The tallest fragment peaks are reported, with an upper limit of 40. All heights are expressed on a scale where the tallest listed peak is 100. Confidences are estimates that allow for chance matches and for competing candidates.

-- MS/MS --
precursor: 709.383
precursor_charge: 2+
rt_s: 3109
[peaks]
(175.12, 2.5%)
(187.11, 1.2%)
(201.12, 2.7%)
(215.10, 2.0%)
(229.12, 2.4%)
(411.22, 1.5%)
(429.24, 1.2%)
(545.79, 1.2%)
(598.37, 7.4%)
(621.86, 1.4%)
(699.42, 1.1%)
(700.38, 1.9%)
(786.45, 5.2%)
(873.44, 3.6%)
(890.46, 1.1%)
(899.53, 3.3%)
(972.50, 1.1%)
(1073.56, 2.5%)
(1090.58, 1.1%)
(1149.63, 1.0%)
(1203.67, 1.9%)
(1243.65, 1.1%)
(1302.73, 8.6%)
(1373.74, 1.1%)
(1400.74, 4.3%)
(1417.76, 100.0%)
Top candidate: DVITVSNGGRIMR (confidence 99%)
Mods: none; Matched intensity: 82%; Backbone bonds with an ion: 6 of 12; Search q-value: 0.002; Source protein: ER membrane protein complex subunit 1 (EMC1, Q8N766); Neutral mass: 1416.751 Da; Order not fixed by the main ion series: S6-M12
Annotation: 175.12 is y(1), 890.46 is y(8), 1090.58 is y(10), 545.79 is y(10) 2+, 1203.67 is y(11), 1302.73 is y(12), 215.10 is b(2), 429.24 is b(4), 1243.65 is b(12), 873.44 is y(8)-NH3, 972.50 is y(9)-NH3, 1073.56 is y(10)-NH3, 411.22 is b(4)-H2O, 187.11 is a(2), 700.38 is precursor-H2O 2+, 1417.76 is precursor

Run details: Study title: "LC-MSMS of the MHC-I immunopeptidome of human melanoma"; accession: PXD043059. Origin (species): Homo sapiens. Sample details: extract: MHC class I immunoprecipitated peptides. The peptides were not produced by a protease digestion step. Spectra from orbitrap.